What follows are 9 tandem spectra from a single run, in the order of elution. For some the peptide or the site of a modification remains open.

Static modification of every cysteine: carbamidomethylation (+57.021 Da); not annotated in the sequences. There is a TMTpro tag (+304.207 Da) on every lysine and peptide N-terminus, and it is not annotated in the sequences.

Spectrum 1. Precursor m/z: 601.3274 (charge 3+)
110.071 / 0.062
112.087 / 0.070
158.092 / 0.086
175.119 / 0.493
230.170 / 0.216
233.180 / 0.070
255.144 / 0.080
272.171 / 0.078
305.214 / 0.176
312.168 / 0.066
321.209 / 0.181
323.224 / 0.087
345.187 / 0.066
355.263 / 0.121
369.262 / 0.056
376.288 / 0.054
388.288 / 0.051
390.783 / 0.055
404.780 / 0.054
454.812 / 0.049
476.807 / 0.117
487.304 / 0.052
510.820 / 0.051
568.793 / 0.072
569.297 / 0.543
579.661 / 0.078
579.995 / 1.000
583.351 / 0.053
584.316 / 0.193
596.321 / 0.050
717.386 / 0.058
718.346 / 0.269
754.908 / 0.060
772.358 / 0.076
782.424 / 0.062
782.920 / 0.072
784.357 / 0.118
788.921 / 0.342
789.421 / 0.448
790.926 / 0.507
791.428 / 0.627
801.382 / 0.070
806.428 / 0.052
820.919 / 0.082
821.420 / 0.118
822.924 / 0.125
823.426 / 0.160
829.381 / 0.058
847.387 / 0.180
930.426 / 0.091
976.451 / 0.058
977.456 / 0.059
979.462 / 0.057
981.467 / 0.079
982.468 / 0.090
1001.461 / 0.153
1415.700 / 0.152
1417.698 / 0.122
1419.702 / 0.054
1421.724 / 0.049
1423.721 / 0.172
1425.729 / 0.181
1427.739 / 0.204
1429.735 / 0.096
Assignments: {"112.087": "Imm-R-NH3", "158.092": "y1-NH3", "175.119": "y1", "305.214": "whole tag", "369.262": "b1++", "404.780": "b2++", "579.995": "prec-CH4SO+++", "718.346": "y7", "829.381": "y8-H2O", "847.387": "y8", "930.426": "y9-CH4SO", "1001.461": "y10-CH4SO"}
Candidate: KAM(ox)Q(deam)GAGTQER, probability 0.70; something unlisted, probability 0.30
Measured neutral mass: 1800.960 Da

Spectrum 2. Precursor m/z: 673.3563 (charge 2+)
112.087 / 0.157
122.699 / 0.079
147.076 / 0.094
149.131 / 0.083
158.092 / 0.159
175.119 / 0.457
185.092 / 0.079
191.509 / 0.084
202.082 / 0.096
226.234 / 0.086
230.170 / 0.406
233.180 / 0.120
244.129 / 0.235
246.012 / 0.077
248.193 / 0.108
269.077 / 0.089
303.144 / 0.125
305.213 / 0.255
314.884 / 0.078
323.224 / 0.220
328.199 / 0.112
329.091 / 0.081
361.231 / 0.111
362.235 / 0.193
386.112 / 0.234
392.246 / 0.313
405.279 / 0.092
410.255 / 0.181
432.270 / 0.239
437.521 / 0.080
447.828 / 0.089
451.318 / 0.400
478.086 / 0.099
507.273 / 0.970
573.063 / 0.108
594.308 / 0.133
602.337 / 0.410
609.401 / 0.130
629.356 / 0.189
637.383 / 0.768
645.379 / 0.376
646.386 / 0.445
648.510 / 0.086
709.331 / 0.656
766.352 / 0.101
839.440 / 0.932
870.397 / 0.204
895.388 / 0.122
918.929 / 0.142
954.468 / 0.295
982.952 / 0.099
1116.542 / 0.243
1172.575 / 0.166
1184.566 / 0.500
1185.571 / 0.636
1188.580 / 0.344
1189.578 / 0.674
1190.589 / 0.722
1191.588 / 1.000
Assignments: {"305.213": "whole tag", "392.246": "b1", "451.318": "y1", "507.273": "b2", "594.308": "b3", "637.383": "y3", "709.331": "b4", "766.352": "b5", "839.440": "y5", "895.388": "b6", "954.468": "y6"}
Candidate: SN(deam)SDGEK, probability 0.99
Measured neutral mass: 1344.698 Da
Residues whose order the peaks leave open: none

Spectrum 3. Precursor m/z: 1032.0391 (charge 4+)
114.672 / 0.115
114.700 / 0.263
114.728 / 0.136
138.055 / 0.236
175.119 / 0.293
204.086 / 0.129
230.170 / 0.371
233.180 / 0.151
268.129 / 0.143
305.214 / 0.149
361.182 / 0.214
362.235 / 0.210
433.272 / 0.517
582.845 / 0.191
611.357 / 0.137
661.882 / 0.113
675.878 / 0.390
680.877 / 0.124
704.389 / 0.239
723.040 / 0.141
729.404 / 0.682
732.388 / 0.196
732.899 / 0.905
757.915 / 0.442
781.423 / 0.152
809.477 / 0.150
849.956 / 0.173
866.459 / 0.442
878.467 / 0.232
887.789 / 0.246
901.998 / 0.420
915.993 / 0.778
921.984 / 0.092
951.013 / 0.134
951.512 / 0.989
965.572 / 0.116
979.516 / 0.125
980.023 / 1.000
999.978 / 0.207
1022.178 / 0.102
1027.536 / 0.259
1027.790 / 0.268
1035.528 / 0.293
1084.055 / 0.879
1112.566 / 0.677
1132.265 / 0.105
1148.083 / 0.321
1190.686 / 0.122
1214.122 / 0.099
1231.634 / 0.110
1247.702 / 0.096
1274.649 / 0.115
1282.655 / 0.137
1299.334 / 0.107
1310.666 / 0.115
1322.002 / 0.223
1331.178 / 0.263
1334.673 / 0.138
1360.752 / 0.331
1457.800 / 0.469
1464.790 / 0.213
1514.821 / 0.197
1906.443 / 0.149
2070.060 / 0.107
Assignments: {"175.119": "y1", "268.129": "internal-GPP(ox)", "305.214": "whole tag", "361.182": "y3", "362.235": "b1", "433.272": "b2", "582.845": "b6++", "611.357": "b7++", "675.878": "b8++", "680.877": "y10++", "704.389": "b9++", "723.040": "y20+++", "729.404": "y11++", "732.388": "b5", "732.899": "b10++", "757.915": "y12++", "781.423": "b11++", "849.956": "y14++", "866.459": "b13++", "878.467": "y15++", "887.789": "y26+++", "915.993": "b14++", "921.984": "y16++", "951.512": "b15++", "980.023": "b16++", "1027.536": "prec-H2O++++", "1027.790": "prec-NH3++++", "1035.528": "y19++", "1084.055": "y20++", "1112.566": "y21++", "1148.083": "y22++", "1190.686": "y8", "1214.122": "b22++", "1231.634": "y34+++", "1247.702": "y9", "1282.655": "y25++", "1331.178": "y26++", "1334.673": "b25++", "1360.752": "y10", "1457.800": "y11", "1464.790": "b10", "1514.821": "y12", "2070.060": "y19"}
Candidate: GAP(ox)GEKGEGGPP(ox)GVAGPP(ox)GGSGP(ox)AGPP(ox)GP(ox)QGVKGER, probability 0.70; something unlisted, probability 0.30
Measured neutral mass: 4124.127 Da

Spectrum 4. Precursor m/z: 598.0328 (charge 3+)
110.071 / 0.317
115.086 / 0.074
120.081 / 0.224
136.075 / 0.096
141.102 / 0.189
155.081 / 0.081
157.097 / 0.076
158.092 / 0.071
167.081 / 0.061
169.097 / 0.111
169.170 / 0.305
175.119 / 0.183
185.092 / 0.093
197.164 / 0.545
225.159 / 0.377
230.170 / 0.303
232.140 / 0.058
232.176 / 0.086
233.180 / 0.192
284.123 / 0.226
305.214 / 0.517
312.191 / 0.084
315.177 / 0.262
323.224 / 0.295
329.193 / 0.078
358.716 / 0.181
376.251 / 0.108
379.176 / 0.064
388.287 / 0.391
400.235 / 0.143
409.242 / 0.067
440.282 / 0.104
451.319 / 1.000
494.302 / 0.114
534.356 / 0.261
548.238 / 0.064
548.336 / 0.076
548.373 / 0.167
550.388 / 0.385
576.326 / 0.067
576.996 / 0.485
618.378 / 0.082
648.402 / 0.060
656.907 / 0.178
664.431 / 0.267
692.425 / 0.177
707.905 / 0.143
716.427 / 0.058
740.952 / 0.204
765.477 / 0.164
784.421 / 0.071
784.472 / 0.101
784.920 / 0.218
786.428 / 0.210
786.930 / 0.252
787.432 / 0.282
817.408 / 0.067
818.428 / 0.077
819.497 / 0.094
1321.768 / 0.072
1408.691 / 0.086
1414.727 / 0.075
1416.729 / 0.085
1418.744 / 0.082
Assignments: -
Candidate: no confident match
Measured neutral mass: 1791.077 Da

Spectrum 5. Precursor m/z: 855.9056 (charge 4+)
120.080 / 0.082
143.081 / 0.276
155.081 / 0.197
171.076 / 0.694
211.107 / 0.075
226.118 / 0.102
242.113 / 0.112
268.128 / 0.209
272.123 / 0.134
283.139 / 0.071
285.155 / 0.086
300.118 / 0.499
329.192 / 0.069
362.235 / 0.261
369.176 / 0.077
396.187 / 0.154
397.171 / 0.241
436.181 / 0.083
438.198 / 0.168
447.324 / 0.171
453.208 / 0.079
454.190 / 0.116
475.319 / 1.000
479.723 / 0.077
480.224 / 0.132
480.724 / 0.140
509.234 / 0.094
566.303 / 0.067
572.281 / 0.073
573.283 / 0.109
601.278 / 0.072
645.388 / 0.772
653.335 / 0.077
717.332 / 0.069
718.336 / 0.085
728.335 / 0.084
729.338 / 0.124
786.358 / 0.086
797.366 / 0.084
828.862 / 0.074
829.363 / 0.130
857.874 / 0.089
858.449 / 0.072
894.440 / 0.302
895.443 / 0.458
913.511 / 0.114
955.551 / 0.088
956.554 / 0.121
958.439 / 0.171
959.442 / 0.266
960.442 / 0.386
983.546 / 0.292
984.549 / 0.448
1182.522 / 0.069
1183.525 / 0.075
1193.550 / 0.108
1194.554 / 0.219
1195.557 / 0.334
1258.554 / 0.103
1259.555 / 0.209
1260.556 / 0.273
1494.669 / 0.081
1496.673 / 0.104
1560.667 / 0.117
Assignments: {"120.080": "Imm-F", "242.113": "internal-P(ox)GA", "268.128": "internal-P(ox)GP", "283.139": "internal-GPQ", "300.118": "internal-P(ox)GE", "329.192": "y3", "362.235": "b1", "396.187": "internal-P(ox)GPQ", "397.171": "internal-PP(ox)GE", "438.198": "internal-P(ox)GPP(ox)G", "447.324": "a2", "453.208": "internal-P(ox)GPQG", "475.319": "b2", "479.723": "y10++", "509.234": "internal-P(ox)GPP(ox)GA", "566.303": "y6-CH4SO", "573.283": "y5", "645.388": "b4", "653.335": "y7-CH4SO", "717.332": "y7", "894.440": "y10-CH4SO", "955.551": "a8", "958.439": "y10", "983.546": "b8", "1193.550": "y13-CH4SO"}
Candidate: GLP(ox)GPP(ox)GAP(ox)GPQGFQGPP(ox)GEP(ox)GEP(ox)GASGPM(ox)GPR, probability 0.30; something unlisted, probability 0.70
Measured neutral mass: 3419.593 Da

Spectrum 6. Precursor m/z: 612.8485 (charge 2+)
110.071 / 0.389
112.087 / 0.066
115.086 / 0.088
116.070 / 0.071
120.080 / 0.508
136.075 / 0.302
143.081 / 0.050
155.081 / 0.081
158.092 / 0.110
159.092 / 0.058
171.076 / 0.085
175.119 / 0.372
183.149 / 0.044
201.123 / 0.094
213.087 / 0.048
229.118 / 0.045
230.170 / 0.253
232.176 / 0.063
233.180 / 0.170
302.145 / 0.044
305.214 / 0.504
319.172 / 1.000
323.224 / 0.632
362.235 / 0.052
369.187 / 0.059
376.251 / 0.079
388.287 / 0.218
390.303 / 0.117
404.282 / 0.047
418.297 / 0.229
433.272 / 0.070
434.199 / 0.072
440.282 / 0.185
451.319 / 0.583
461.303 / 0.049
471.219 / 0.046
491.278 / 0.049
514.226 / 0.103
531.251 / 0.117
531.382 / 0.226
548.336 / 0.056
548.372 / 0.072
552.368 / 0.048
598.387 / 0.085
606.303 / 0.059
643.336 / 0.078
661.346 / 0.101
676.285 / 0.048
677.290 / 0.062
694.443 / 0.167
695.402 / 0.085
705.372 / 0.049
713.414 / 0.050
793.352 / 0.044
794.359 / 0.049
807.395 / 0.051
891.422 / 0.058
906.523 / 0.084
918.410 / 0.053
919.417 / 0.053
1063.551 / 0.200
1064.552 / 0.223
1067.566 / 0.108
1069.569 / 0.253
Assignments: {"112.087": "Imm-R-NH3", "136.075": "Imm-Y", "158.092": "y1-NH3", "175.119": "y1", "302.145": "y3-NH3", "305.214": "whole tag", "319.172": "y3", "390.303": "a1", "418.297": "b1", "434.199": "y4", "514.226": "y5-NH3", "531.251": "y5", "531.382": "b2", "677.290": "y6-NH3", "694.443": "b3", "807.395": "y7", "906.523": "b5"}
Candidate: LLYPN(deam)SGR, probability 0.99
Measured neutral mass: 1223.682 Da
Residues whose order the peaks leave open: S6-G7

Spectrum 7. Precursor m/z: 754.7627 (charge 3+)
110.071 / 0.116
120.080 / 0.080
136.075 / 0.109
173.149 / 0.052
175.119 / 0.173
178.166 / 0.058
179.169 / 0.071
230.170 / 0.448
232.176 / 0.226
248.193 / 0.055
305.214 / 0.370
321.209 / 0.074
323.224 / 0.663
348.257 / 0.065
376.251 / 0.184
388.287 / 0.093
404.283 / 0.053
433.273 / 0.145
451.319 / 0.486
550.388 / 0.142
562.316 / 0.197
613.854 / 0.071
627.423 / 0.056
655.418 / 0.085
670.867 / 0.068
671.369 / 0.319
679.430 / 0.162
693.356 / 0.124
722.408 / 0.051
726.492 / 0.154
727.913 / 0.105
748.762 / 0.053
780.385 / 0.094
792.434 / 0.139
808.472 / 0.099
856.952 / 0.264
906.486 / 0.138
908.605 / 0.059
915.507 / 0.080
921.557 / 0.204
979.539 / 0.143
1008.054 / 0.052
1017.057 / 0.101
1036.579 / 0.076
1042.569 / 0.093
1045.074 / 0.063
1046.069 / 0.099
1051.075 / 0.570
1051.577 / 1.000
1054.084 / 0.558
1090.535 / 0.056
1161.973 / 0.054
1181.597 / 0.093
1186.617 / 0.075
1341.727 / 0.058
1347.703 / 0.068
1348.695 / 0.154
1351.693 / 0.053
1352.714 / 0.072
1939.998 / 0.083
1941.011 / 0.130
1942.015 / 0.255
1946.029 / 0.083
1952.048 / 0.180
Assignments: -
Candidate: unknown
Measured neutral mass: 2261.266 Da

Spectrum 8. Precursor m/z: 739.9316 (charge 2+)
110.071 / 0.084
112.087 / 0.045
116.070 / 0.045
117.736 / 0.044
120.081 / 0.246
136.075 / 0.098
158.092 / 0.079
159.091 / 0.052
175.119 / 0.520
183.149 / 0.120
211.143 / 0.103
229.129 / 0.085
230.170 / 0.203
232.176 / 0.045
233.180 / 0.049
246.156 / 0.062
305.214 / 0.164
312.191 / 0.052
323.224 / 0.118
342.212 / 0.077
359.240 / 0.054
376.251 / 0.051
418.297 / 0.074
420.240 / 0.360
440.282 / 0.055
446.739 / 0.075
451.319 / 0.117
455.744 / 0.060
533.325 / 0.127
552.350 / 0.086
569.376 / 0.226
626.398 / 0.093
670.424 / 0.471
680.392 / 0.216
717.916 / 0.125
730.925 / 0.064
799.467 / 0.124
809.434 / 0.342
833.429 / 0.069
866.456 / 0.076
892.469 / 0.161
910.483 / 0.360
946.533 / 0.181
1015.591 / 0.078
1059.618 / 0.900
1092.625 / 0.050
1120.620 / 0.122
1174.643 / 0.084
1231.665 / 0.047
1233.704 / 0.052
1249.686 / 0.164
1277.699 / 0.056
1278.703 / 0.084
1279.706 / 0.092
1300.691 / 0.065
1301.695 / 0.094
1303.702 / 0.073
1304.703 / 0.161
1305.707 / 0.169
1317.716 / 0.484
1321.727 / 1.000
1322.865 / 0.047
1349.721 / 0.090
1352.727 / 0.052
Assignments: {"112.087": "Imm-R-NH3", "120.081": "Imm-F", "158.092": "y1-NH3", "175.119": "y1", "183.149": "internal-PI-CO", "211.143": "internal-PI", "229.129": "y2-NH3", "246.156": "y2", "305.214": "whole tag", "312.191": "internal-TPI", "342.212": "y3-NH3", "359.240": "y3", "420.240": "b1", "533.325": "b2", "552.350": "y5-NH3", "569.376": "y5", "670.424": "y6", "680.392": "b3", "730.925": "prec-H2O++", "799.467": "y7", "809.434": "b4", "892.469": "b5-H2O", "910.483": "b5", "946.533": "y8", "1059.618": "y9", "1092.625": "a7", "1120.620": "b7", "1233.704": "b8"}
Candidate: N(deam)LFETPILAR, probability 0.99
Measured neutral mass: 1477.849 Da
Residues whose order the peaks leave open: P6-I7

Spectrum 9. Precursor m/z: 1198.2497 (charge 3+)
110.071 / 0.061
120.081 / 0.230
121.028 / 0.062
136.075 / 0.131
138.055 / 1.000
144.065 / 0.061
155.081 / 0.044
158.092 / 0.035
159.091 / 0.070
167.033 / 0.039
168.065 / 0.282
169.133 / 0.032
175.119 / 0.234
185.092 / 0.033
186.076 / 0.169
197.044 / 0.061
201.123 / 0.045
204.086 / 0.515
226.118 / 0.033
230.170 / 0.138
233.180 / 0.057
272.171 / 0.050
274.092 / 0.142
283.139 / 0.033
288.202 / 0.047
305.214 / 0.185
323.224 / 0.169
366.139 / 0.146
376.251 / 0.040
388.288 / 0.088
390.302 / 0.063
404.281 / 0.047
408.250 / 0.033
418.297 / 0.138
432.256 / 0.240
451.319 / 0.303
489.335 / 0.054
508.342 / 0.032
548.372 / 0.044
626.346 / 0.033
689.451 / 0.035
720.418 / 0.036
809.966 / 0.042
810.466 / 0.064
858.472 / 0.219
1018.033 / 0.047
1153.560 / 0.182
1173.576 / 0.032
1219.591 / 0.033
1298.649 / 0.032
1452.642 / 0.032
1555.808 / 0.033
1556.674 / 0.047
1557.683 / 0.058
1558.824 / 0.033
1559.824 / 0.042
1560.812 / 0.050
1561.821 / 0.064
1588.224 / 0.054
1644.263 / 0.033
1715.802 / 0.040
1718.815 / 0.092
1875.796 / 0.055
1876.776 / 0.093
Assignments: {"120.081": "Imm-F", "136.075": "Imm-Y", "158.092": "y1-NH3", "159.091": "Imm-W", "175.119": "y1", "305.214": "whole tag", "390.302": "a1", "418.297": "b1", "432.256": "y4", "489.335": "b2", "689.451": "b4", "858.472": "b13++", "1018.033": "b16++", "1153.560": "y10", "1219.591": "b19++", "1556.674": "y13", "1557.683": "y13 isotope", "1875.796": "y16"}
Candidate: LATVGELQAAWRN(deam)GFDQCDYGWLSDASVR isolated at M+2, probability 0.90
Measured neutral mass: 3591.727 Da (M+2 peak)
Residues whose order the peaks leave open: T3-V4, G5-N13, G14-D16, Q17-D19, Y20-D25, A26-V28

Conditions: The analysed material came from Homo sapiens. Cleaved with trypsin. Which instrument and fragmentation? Orbitrap Exploris 480 and HCD.